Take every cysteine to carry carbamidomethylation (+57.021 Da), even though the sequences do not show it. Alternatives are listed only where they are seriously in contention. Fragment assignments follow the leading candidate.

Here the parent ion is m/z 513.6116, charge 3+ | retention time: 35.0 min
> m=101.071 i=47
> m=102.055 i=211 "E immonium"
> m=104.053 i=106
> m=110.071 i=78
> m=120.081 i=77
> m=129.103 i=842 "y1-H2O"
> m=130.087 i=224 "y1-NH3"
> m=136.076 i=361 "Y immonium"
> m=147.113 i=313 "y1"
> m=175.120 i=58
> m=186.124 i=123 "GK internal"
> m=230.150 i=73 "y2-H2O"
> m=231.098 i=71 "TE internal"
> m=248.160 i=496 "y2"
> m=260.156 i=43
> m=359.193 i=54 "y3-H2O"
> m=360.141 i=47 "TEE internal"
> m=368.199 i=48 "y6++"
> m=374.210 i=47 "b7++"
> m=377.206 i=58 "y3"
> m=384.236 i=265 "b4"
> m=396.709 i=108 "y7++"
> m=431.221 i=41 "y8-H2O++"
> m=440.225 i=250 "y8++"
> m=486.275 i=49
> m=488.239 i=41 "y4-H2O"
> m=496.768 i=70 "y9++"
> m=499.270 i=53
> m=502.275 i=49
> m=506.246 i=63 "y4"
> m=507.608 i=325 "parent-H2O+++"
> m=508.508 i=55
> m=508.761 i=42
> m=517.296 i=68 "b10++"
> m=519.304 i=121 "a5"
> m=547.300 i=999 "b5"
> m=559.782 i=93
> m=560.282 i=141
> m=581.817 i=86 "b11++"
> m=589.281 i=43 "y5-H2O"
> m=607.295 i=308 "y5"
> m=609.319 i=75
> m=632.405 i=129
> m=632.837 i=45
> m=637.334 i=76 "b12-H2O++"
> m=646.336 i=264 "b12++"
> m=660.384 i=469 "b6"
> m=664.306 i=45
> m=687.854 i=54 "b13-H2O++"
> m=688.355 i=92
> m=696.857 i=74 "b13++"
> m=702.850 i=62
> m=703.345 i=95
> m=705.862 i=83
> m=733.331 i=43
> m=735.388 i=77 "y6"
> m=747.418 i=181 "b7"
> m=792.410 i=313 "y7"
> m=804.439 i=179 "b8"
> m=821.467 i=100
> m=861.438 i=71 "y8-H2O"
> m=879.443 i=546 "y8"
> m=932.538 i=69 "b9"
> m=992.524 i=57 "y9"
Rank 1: RAVGYLSGKTEETK
Chance of being right: 0.99
Error: +1.9 ppm; Cleavages seen: 10 of 13; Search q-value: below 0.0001; Order not fixed by the main ion series: R1-G4

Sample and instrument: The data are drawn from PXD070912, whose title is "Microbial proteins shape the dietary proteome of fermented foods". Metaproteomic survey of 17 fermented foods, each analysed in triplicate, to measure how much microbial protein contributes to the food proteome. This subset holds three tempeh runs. Sample conditions: material: tempeh; extract: SDS lysate, S-Trap tryptic peptides. Peptides were produced with trypsin as the protease. Acquired on Orbitrap Exploris 480 with HCD.